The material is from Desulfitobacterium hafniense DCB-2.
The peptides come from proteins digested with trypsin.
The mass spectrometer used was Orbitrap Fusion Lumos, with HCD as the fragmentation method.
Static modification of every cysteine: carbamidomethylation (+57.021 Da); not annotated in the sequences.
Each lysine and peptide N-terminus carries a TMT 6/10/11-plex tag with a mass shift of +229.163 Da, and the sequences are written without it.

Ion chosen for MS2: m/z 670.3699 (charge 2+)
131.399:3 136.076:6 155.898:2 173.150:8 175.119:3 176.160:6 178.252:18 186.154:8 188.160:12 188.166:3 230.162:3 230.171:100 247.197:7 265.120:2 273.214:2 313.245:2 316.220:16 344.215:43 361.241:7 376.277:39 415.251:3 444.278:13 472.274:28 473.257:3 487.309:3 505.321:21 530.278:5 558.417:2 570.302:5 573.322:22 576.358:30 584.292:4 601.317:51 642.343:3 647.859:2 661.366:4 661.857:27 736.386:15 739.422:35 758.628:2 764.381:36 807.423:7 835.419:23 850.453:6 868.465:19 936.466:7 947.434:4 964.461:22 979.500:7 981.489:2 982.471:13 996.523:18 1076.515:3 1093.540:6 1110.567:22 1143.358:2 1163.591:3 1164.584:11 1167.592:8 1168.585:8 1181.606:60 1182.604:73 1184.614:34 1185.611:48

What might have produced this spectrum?
  NQEYAEK (99%)

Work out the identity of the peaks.
230.171 is whole tag, 601.317 is b3, 344.215 is b1, 376.277 is y1, 764.381 is b4, 739.422 is y4, 576.358 is y3, 472.274 is b2, 661.857 is parent-NH3++, 835.419 is b5, 964.461 is b6, 573.322 is a3, 505.321 is y2, 868.465 is y5, 996.523 is y6, 316.220 is a1, 736.386 is a4, 444.278 is a2, 807.423 is a5, 979.500 is y6-NH3, 936.466 is a6, 850.453 is y5-H2O, 136.076 is Imm-Y, 947.434 is b6-NH3, 584.292 is b3-NH3, 661.366 is parent-H2O++, 487.309 is y2-H2O

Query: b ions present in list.
b1, b2, b3, b4, b5 and b6.